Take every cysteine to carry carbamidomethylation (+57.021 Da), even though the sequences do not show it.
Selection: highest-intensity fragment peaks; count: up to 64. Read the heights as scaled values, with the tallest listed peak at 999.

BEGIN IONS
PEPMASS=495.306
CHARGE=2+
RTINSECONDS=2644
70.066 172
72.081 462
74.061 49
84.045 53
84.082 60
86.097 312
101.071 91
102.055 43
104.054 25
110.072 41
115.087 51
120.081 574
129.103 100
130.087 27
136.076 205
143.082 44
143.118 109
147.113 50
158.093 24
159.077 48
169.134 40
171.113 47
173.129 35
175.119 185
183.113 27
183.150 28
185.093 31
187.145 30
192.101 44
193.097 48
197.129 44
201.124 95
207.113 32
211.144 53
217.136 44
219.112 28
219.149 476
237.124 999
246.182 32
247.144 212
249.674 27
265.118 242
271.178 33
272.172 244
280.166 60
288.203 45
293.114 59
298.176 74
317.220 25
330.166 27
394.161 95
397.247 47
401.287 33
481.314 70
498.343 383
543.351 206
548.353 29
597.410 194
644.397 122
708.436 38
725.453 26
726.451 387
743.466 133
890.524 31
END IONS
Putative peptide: VFVTPSLVK
Estimated confidence: 99%
Runners-up: none in contention
Theoretical neutral mass: 988.5957 Da; Matched intensity: 44%; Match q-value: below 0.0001; Observed mass: 988.597 Da; Order not shown by the fragments: V1-F2, P5-L7
Peaks accounted for: 70.066 -> P immonium; 72.081 -> V immonium; 74.061 -> T immonium; 84.082 -> K-NH3 immonium; 86.097 -> L/I immonium; 120.081 -> F immonium; 129.103 -> y1-H2O; 130.087 -> y1-NH3; 147.113 -> y1; 173.129 -> internal VT-CO; 183.113 -> internal VT-H2O; 185.093 -> internal PS; 201.124 -> internal VT; 219.149 -> a2; 246.182 -> y2; 247.144 -> b2; 280.166 -> internal VTP-H2O; 298.176 -> internal VTP; 397.247 -> internal PSLV; 543.351 -> y5; 644.397 -> y6; 725.453 -> y7-H2O; 743.466 -> y7

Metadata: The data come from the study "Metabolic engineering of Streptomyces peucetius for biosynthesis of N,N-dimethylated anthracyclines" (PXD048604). Sample from Streptomyces peucetius subsp. caesius. Enzymatic digestion was performed using trypsin. MS/MS on Q Exactive HF, fragmentation by HCD.